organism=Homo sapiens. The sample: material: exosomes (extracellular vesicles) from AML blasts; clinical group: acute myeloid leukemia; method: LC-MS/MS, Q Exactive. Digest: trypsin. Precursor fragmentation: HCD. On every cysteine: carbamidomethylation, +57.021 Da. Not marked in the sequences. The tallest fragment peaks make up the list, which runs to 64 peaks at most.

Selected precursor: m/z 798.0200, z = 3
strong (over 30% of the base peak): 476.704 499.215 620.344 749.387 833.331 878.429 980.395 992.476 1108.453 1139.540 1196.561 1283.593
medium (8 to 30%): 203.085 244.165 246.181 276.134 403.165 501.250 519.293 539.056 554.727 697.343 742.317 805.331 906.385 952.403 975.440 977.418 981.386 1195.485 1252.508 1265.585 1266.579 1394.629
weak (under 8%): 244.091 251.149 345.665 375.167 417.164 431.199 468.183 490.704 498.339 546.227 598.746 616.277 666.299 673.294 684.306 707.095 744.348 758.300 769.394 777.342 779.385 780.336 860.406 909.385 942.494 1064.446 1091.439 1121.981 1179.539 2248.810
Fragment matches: 246.181 (y2 +VK), 519.293 (y4 +CL), 620.344 (y5 +T), 749.387 (y6 +E), 878.429 (y7 +E), 992.476 (y8 +N), 1139.540 (y9 +F), 1196.561 (y10 +G), 1283.593 (y11 +S), 981.386 (b8), 975.440 (y8-NH3), 1179.539 (y10-NH3), 1265.585 (y11-H2O), 1394.629 (y12-NH3), 244.091 (NE internal), 276.134 (FQ internal), 375.167 (TCL internal), 1266.579 (y11-H2O isotope)
Call: (+42.01)-MAEKDGCFQSGFNEETCLVK
Posterior probability: 0.75
Runners-up: MAEK(+42.01)DGCFQSGFNEETCLVK 0.20
Measured neutral mass: 2391.038 Da